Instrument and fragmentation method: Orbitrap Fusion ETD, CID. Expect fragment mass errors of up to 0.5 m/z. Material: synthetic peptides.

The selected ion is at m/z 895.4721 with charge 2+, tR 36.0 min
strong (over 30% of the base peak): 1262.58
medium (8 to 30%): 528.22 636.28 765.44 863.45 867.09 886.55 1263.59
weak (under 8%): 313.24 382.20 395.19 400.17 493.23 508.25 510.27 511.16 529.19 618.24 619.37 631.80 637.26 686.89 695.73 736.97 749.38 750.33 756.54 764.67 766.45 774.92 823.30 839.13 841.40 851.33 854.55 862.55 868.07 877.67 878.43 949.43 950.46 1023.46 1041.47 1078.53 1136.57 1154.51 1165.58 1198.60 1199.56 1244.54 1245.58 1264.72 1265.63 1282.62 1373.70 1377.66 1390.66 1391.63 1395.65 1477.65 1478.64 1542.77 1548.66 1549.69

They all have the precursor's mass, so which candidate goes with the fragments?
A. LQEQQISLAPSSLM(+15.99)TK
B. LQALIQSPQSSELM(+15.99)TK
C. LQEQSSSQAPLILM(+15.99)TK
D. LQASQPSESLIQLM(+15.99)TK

D. Matched b and y ion counts: 8 for A, 12 for B, 8 for C and 25 for D.

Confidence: near certain
Peak annotations:
ion	m/z
y3	395.19
y4	508.25
y5	636.28
y6	749.38
y7	862.55
y8	949.43
y9	1078.53
y10	1165.58
y11	1262.58
y11²⁺	631.80
y12	1390.66
y13	1477.65
y14	1548.66
y14²⁺	774.92
b3	313.24
b4	400.17
b5	528.22
b8	841.40
b10	1041.47
b11	1154.51
b12	1282.62
b13	1395.65
b14	1542.77
y5-H2O	618.24
y11-H2O	1244.54
b4-H2O	382.20
b5-H2O	510.27
b8-H2O	823.30
b10-H2O	1023.46
b11-H2O	1136.57
b13-H2O	1377.66
precursor-H2O²⁺	886.55
b5 iso1	529.19
y5 iso1	637.26
y6 iso1	750.33
y8 iso1	950.46
y11 iso1	1263.59
y12 iso1	1391.63
y13 iso1	1478.64
y14 iso1	1549.69